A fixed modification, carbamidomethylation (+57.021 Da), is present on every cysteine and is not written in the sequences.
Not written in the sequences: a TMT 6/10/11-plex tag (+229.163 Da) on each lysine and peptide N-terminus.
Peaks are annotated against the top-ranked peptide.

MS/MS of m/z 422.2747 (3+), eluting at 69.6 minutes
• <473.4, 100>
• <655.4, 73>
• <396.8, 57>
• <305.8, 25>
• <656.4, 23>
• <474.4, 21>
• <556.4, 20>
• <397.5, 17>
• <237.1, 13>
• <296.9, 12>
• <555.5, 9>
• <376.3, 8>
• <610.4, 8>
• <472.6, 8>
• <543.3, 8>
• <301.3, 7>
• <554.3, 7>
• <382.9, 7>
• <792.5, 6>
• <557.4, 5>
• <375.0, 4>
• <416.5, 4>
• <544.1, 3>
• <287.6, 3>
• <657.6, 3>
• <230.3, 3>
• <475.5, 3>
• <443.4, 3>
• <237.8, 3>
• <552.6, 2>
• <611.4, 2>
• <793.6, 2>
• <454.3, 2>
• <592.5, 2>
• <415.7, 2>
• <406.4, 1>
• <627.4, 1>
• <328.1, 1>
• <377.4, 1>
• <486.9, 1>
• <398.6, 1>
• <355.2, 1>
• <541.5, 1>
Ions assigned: y1 (376.3); y2 (473.4); y3 (610.4); y3^2 (305.8); b2 (443.4); b3 (556.4); b4 (655.4); b5 (792.5); b5^2 (396.8); a1 (301.3); y2^2 or y4^3 (237.1); y1 isotope (377.4); y2 isotope (474.4); b3 isotope (557.4); y3 isotope (611.4); b4 isotope (656.4); b5 isotope (793.6)
Candidate: VNIVHPK, 98%
PTMs: only the fixed ones; Elemental formula: C53[13C]8H103N13[15N]2O13; Error: -3.6 ppm; Species: Sparus aurata

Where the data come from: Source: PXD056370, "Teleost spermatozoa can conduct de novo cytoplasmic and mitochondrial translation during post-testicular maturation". Taxonomy: Sparus aurata. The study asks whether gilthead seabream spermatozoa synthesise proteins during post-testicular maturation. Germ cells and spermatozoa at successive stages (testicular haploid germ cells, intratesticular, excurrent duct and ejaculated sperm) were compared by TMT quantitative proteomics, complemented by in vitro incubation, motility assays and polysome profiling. Cleavage enzyme: trypsin. The peptide ions were fragmented by CID. Fragment m/z values are accurate only to about 0.5.